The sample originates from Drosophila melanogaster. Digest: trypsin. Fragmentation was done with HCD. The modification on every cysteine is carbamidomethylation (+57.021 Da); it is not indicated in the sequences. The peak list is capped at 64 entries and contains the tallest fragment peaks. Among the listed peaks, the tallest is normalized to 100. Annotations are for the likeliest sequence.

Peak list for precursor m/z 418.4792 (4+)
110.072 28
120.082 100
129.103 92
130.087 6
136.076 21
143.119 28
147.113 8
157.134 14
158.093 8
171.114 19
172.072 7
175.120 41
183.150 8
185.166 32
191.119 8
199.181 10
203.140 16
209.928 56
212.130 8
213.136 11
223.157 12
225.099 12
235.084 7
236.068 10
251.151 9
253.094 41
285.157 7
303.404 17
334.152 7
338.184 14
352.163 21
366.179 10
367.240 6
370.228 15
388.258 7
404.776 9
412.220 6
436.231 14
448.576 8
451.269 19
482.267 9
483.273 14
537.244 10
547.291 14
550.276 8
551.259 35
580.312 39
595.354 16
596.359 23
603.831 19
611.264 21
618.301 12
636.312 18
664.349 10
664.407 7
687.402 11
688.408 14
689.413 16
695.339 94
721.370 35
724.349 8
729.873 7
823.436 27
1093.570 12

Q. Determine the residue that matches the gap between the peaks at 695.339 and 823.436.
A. Between the peaks lies a gap of 128.097, matching lysine (K), for which the residue mass is 128.095.

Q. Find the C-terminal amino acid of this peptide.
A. That is arginine (R).

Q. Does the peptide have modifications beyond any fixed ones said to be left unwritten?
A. Modifications to report: none.

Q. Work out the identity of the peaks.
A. 175.120 [y1], 338.184 [y2], 451.269 [y3], 580.312 [y4], 695.339 [y5], 823.436 [y6], 412.220 [y6(2+)], 1093.570 [y9], 547.291 [y9(2+)], 603.831 [y10(2+)], 448.576 [y11(3+)], 729.873 [y12(2+)], 158.093 [y1-NH3], 185.166 [a2], 285.157 [int IGN], 352.163 [int VDH], 366.179 [int DHI], 110.072 [imm(H)], 136.076 [imm(Y)]

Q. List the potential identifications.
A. LVDHIGNVKDELYR
Est. probability: 99%
Also possible: nothing close

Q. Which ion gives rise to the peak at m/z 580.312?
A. Ion y4 is the peak at m/z 580.312: the last 4 residues (ELYR), charge 1+.